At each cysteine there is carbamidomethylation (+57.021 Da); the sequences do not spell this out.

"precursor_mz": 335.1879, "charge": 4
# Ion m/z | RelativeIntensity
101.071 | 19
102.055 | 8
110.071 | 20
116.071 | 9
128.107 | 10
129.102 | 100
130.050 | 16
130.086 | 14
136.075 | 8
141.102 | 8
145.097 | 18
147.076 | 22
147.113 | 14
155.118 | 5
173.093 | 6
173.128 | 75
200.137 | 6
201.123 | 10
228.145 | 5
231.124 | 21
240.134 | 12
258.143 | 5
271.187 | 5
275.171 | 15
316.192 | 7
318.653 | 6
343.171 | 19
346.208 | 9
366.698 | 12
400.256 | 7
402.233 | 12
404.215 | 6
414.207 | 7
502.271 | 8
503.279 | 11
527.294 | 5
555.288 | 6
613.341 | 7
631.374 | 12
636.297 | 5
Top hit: RADAAKHLEAGAK - 0.99
Modifications: none; Monoisotopic mass: 1336.7211 Da; Mass error: +1.0 ppm; Intensity explained: 44%; Cleavages seen: 7 of 12; Organism: Bacillus subtilis; Residues whose order the peaks leave open: R1-A2, A5-K6, H7-E9, G11-A12
Marked peaks: 102.055 E immonium, 110.071 H immonium, 129.102 y1-18, 130.086 y1-17, 147.113 y1, 200.137 y2-18, 201.123 y2-17, 228.145 b2, 258.143 y3-17, 275.171 y3, 343.171 b3, 346.208 y4, 366.698 b7-18^2, 414.207 b4, 613.341 b6

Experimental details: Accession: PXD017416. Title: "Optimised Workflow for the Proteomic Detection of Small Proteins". Sample species: Bacillus subtilis subsp. subtilis str. 168. Sample conditions: strain: 168 trp+; material: cells (intracellular proteins); extract: Lys-C digest; method: Q Exactive, HCD. Fragmented by HCD.